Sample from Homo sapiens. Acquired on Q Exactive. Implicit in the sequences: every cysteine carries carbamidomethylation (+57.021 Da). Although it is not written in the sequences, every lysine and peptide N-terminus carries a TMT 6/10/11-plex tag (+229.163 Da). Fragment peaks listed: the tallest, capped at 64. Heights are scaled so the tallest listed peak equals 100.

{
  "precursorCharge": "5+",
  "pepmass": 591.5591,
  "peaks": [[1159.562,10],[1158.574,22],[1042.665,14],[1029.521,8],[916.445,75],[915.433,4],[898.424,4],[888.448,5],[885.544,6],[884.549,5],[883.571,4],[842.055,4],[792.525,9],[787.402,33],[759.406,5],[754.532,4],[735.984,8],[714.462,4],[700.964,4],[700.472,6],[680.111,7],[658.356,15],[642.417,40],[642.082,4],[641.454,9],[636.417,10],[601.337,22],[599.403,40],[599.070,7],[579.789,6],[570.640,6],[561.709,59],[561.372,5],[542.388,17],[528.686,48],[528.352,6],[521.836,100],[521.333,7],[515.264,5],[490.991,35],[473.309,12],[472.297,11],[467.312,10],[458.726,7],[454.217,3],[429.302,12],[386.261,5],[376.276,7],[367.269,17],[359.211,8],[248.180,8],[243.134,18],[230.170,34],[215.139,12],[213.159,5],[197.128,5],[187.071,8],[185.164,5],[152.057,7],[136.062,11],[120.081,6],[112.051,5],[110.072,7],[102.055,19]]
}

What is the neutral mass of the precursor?
M = (m/z − 1.00728) × 5 = 2952.759 Da.

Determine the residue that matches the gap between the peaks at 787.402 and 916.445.
The observed gap, 129.043, agrees with the residue mass of glutamate (E), 129.043.

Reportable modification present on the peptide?
No modifications to list.

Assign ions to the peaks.
- y1, 376.276
- y2++, 367.269
- y4++, 473.309
- y5, 1042.665
- y5++, 521.836
- y6+++, 467.312
- y7++, 735.984
- y7+++, 490.991
- y8++, 792.525
- y8+++, 528.686
- y9++, 842.055
- y9+++, 561.709
- y10+++, 599.403
- y11+++, 642.417
- y12+++, 680.111
- b1, 359.211
- b2, 472.297
- b3, 601.337
- b4, 658.356
- b5, 787.402
- b6, 916.445
- b7, 1029.521
- b8, 1158.574
- a5, 759.406
- a6, 888.448
- internal IV-CO, 185.164
- internal EG, 187.071
- internal IV, 213.159
- internal IE-CO, 215.139
- internal IE, 243.134
- internal AK, 429.302
- internal LAK, 542.388
- internal VLAK, 641.454
- imm E, 102.055
- intact tag, 230.170
- b8 iso1, 1159.562

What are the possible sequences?
EIEGEEIEIVLAKPPDKK (confidence 99%)

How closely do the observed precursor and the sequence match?
The deviation from the calculated m/z of 591.5584 is +1.1 ppm.

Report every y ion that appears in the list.
y1, y2, y4, y5, y6, y7, y8, y9, y10, y11 and y12.